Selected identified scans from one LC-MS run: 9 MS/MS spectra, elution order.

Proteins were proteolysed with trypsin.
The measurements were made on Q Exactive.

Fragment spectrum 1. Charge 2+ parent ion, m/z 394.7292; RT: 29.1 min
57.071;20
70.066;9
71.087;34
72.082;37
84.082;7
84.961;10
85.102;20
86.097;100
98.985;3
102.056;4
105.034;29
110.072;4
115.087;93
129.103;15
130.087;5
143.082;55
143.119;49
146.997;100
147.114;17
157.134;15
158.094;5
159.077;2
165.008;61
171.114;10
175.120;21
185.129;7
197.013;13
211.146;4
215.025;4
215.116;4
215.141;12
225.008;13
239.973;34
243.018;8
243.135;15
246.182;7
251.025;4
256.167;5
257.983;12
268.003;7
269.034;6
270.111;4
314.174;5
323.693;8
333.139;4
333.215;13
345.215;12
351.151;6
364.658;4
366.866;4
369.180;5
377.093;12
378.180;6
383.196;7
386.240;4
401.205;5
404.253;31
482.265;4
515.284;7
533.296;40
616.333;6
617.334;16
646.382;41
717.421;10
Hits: {"AALEASVK": 0.99}
Residues whose order the peaks leave open: none
Peak annotations:
72.082  imm V
84.082  imm K-NH3
86.097  imm L/I
102.056  imm E
115.087  a2
129.103  y1-H2O
130.087  y1-NH3
143.082  b2
147.114  y1
157.134  internal AL-CO
159.077  internal AS
185.129  internal AL
215.141  internal LE-CO
243.135  internal LE
246.182  y2
256.167  b3
314.174  internal ALE
323.693  y6^2
333.215  y3
386.240  y4-H2O
401.205  internal LEAS
404.253  y4
515.284  y5-H2O
533.296  y5
646.382  y6
717.421  y7

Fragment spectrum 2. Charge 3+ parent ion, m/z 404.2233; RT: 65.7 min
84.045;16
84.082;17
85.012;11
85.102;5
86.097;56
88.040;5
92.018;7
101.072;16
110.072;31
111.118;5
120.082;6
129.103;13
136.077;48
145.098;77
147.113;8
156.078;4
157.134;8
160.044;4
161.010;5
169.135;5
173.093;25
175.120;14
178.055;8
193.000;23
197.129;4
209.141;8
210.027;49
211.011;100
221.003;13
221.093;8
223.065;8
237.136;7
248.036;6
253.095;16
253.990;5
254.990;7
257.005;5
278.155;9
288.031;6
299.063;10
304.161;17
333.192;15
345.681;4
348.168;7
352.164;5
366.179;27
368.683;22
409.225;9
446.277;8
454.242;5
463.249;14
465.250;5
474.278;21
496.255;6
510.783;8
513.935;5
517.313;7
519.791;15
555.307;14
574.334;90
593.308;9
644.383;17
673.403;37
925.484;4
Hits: {"TALDHVGAITGR": 0.99}
Residues whose order the peaks leave open: D4-H5, T10-G11
Peak annotations:
86.097  imm L/I
88.040  imm D
110.072  imm H
145.098  a2
173.093  b2
175.120  y1
209.141  internal HV-CO
237.136  internal HV
253.095  internal DH
333.192  y3
352.164  internal DHV
366.179  internal LDH
446.277  y4
454.242  y9-H2O^2
463.249  y9^2
465.250  internal LDHV
510.783  y10-H2O^2
517.313  y5
519.791  y10^2
555.307  y11^2
574.334  y6
673.403  y7
925.484  y9

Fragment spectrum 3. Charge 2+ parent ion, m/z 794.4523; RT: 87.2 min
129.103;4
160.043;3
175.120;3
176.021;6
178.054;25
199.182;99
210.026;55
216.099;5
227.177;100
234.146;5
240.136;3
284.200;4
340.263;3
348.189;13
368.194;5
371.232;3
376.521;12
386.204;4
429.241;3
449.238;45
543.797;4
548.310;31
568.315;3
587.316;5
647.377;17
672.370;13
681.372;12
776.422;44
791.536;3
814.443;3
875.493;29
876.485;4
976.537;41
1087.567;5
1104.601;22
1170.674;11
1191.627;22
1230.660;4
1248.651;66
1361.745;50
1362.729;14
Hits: {"LILGSQTVEVVTNSK": 0.99}
Residues whose order the peaks leave open: S14-K15
Peak annotations:
129.103  y1-H2O
199.182  a2
216.099  internal SQ
227.177  b2
234.146  y2
284.200  internal ILG
340.263  b3
348.189  y3
371.232  internal ILGS
386.204  internal LGSQ
429.241  y8-H2O^2
449.238  y4
543.797  y10-H2O^2
548.310  y5
587.316  y11-H2O^2
647.377  y6
672.370  y13-H2O^2
681.372  y13^2
776.422  y7
875.493  y8
976.537  y9
1087.567  y10-NH3
1104.601  y10
1191.627  y11
1248.651  y12
1361.745  y13

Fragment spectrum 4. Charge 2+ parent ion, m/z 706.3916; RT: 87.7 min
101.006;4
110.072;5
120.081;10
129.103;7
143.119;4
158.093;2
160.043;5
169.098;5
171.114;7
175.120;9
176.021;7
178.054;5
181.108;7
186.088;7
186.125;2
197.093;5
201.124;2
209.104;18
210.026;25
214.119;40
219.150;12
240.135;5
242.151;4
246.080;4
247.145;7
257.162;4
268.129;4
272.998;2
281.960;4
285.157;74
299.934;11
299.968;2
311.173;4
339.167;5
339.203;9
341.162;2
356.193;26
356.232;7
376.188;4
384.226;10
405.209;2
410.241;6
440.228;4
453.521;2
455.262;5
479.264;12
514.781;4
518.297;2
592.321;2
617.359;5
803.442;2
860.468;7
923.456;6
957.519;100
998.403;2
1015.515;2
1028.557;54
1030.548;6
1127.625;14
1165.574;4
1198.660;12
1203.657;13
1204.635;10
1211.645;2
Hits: {"VNAVAPGWVITER": 0.99}
Residues whose order the peaks leave open: V1-N2, T11-E12
Peak annotations:
143.119  internal AV-CO
158.093  y1-NH3
169.098  internal AP
171.114  internal AV
175.120  y1
186.088  internal NA
186.125  a2
197.093  b2-NH3
214.119  b2
242.151  internal AVA
257.162  a3
268.129  b3-NH3
285.157  b3
339.203  internal AVAP
341.162  internal PGW
356.193  internal NAVA
356.232  a4
384.226  b4
405.209  y3
440.228  internal PGWV
455.262  b5
479.264  y8^2
514.781  y9^2
518.297  y4
617.359  y5
803.442  y6
860.468  y7
957.519  y8
1028.557  y9
1127.625  y10
1198.660  y11

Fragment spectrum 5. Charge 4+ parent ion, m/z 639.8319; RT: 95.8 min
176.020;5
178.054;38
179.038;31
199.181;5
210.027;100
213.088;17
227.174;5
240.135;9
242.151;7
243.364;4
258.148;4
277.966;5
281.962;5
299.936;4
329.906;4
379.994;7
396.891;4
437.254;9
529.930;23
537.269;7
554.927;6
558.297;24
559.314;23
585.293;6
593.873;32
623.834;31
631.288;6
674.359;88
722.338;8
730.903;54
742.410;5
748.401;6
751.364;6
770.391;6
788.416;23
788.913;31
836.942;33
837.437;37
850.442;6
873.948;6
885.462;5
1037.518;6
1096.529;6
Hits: {"EKVGQIDNPDITEVNRPVDVYR": 0.90}
Residues whose order the peaks leave open: E1-K2, V3-N8, V14-R16, P17-D19, V20-R22
Peak annotations:
213.088  internal PD
240.135  b2-H2O
242.151  internal QI
258.148  b2
437.254  y3
558.297  y14^3
559.314  y9^2
623.834  y10^2
674.359  y11^2
730.903  y12^2
748.401  y6
788.416  y13^2
788.913  y13^2 13C
836.942  y14^2
837.437  y14^2 13C
1096.529  b10

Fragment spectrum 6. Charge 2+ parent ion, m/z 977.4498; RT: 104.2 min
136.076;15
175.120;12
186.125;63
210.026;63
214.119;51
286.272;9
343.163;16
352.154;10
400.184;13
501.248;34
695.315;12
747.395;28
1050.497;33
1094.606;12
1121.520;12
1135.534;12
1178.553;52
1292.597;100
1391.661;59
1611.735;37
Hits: {"NVEGYVNGATSDFVYYR": 0.99}
Residues whose order the peaks leave open: N1-V2, T10-V14
Peak annotations:
136.076  imm Y
175.120  y1
186.125  a2
214.119  b2
343.163  b3
400.184  b4
501.248  y3
1050.497  y8
1121.520  y9
1178.553  y10
1292.597  y11
1391.661  y12

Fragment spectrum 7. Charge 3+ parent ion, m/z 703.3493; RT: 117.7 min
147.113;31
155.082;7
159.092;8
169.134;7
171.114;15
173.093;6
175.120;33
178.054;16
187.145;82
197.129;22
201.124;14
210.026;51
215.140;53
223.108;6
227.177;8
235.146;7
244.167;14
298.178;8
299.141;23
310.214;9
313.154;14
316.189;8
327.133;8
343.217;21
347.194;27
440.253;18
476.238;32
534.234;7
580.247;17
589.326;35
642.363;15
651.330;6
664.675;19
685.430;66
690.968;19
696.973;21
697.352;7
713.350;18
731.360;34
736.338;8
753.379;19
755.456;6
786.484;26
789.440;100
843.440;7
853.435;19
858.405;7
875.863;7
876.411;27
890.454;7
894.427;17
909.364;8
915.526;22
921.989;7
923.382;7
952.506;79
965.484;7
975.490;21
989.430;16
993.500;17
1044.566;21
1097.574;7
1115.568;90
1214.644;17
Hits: {"TLTAAGTDYVYYSLIEAEK": 0.90}
Residues whose order the peaks leave open: T1-L2, A4-D8, S13-L14, A17-E18
Peak annotations:
147.113  y1
155.082  internal TA-H2O
173.093  internal TA
187.145  a2
197.129  b2-H2O
201.124  internal SL
215.140  b2
227.177  internal LI
298.178  b3-H2O
316.189  b3
347.194  y3
440.253  b5-H2O
476.238  y4
589.326  y5
697.352  prec-H2O^3
713.350  b8-H2O
731.360  b8
789.440  y7
876.411  b9-H2O
894.427  b9
952.506  y8
975.490  b10-H2O
993.500  b10
1097.574  y9-H2O
1115.568  y9
1214.644  y10

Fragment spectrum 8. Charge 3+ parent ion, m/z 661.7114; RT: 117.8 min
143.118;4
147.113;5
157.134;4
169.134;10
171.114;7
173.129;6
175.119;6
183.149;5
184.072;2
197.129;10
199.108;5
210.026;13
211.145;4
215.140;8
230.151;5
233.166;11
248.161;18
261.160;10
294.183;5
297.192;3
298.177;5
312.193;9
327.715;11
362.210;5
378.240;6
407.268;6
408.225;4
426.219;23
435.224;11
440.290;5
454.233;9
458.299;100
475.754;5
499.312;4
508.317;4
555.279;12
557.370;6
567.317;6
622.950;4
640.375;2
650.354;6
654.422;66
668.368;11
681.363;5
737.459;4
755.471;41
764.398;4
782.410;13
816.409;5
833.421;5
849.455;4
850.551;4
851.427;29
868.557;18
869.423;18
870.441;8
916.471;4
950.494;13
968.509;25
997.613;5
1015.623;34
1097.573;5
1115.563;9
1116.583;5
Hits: {"TPGGLELNSVFLTPVPITK": 0.99}
Residues whose order the peaks leave open: T1-P2, G3-E6, S9-V10, P16-I17
Peak annotations:
147.113  y1
169.134  internal PV-CO
171.114  a2
183.149  internal PI-CO
197.129  internal PV
199.108  b2
211.145  internal PI
215.140  internal LT
230.151  y2-H2O
233.166  internal FL-CO
248.161  y2
261.160  internal FL
294.183  internal PVP
298.177  internal TPV
312.193  internal LTP
327.715  y6^2
362.210  internal FLT
378.240  y7^2
407.268  internal PVPI
408.225  b5-H2O
440.290  y4-H2O
454.233  internal PGGLE
458.299  y4
499.312  y9-H2O^2
508.317  y9^2
555.279  b6
557.370  y5
567.317  internal PGGLEL
650.354  b7-H2O
654.422  y6
668.368  b7
737.459  y7-H2O
755.471  y7
764.398  b8-H2O
782.410  b8
850.551  y8-H2O
851.427  b9-H2O
868.557  y8
950.494  b10-H2O
968.509  b10
997.613  y9-H2O
1015.623  y9
1097.573  b11-H2O

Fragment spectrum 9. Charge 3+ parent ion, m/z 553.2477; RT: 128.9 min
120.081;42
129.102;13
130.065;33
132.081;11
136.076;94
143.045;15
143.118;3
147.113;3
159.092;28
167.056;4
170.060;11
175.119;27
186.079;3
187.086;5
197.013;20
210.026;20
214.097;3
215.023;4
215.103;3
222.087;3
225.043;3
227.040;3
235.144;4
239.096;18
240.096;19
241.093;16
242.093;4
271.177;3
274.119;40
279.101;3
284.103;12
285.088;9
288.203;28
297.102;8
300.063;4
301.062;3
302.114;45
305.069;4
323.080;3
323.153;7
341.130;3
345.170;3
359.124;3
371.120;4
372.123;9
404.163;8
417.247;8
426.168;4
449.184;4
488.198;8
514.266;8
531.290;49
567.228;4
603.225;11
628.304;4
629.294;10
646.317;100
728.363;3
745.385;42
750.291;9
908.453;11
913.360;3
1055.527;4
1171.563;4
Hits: {"DWWDFYVDNEIR": 0.99}
Residues whose order the peaks leave open: D1-W2
Peak annotations:
120.081  imm F
136.076  imm Y
159.092  imm W
175.119  y1
215.103  internal VD
271.177  y2-NH3
274.119  a2
284.103  b2-H2O
288.203  y2
302.114  b2
359.124  internal DNE
417.247  y3
426.168  internal DFY
449.184  internal WDF
488.198  b3
514.266  y4-NH3
531.290  y4
603.225  b4
628.304  y5-H2O
629.294  y5-NH3
646.317  y5
728.363  y6-NH3
745.385  y6
750.291  b5
908.453  y7
913.360  b6
1055.527  y8